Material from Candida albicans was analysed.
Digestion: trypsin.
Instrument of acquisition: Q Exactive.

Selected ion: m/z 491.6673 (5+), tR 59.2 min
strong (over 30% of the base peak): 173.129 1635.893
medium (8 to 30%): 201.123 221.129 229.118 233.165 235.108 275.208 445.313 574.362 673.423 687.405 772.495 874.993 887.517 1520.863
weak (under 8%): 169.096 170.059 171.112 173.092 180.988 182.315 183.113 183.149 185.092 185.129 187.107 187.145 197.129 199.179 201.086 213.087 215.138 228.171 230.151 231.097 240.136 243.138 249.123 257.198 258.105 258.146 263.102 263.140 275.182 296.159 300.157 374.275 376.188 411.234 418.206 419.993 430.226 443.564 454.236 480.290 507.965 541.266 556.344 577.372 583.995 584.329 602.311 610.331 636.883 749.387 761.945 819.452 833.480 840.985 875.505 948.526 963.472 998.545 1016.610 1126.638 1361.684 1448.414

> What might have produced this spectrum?
SLGAETFIDFTKEKDVVEAVKK
ID confidence: high, 99%

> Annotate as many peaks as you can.
y14 at 1635.893, a2 at 173.129, y13 at 1520.863, y5 at 574.362, b2 at 201.123, y15(2+) at 874.993, y6 at 673.423, internal-DF-28 at 235.108, internal-TF-28 at 221.129, y8 at 887.517, y2 at 275.208, y7 at 772.495, y12(2+) at 687.405, y4 at 445.313, internal-ID at 229.118, internal-ET-18 at 213.087, y16(2+) at 948.526, b3 at 258.146, y10-18 at 1126.638, y5-18 at 556.344, internal-AE at 201.086, b6-18 at 541.266, internal-FID at 376.188, internal-TF at 249.123, y11(2+) at 636.883, a3 at 230.151, y2-18 at 257.198, internal-VK at 228.171, b3-18 at 240.136, b2-18 at 183.113, y3 at 374.275, internal-VEA at 300.157, internal-AE-28 at 173.092, internal-DF at 263.102, internal-LG at 171.112, internal-ET at 231.097

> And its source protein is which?
Alcohol dehydrogenase 2 (ADH2, O94038), residues 213 to 234.